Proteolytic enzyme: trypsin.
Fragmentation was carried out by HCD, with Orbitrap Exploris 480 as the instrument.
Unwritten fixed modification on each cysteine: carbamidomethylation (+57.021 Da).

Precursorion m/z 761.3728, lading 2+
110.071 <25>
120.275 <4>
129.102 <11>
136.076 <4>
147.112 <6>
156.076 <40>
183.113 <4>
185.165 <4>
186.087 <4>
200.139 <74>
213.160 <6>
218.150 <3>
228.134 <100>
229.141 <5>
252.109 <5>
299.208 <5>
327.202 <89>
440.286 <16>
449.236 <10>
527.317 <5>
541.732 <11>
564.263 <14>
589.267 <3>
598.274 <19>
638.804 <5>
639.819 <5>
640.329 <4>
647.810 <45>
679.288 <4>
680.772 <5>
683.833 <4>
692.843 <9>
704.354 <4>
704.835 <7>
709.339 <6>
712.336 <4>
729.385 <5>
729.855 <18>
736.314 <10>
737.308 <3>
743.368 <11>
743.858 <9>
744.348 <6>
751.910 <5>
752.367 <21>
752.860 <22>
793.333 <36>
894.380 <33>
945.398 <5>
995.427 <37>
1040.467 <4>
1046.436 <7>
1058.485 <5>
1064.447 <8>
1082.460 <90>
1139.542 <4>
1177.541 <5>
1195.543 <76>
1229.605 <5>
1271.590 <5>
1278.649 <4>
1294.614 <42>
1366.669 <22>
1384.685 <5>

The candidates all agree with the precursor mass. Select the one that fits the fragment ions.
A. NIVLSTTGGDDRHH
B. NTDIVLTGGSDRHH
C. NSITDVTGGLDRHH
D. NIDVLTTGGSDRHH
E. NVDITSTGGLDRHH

A - NIVLSTTGGDDRHH. For the b and y ions, the match counts are 22 for A, 7 for B, 7 for C, 10 for D and 7 for E.

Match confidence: 99%
Peak assignments: y1 = 156.076; y3 = 449.236; y4 = 564.263; y5 = 679.288; y6 = 736.314; y7 = 793.333; y8 = 894.380; y9 = 995.427; y10 = 1082.460; y10++ = 541.732; y11 = 1195.543; y11++ = 598.274; y12 = 1294.614; y12++ = 647.810; y13++ = 704.354; b2 = 228.134; b3 = 327.202; b4 = 440.286; b5 = 527.317; b12 = 1229.605; b13 = 1366.669; b13++ = 683.833; y10-H2O = 1064.447; y11-H2O = 1177.541; y11-H2O++ = 589.267; y12-H2O++ = 638.804; a2 = 200.139; a3 = 299.208; precursor-H2O++ = 752.367; precursor-NH3++ = 752.860; IV-CO internal = 185.165; IV internal = 213.160; Imm-H = 110.071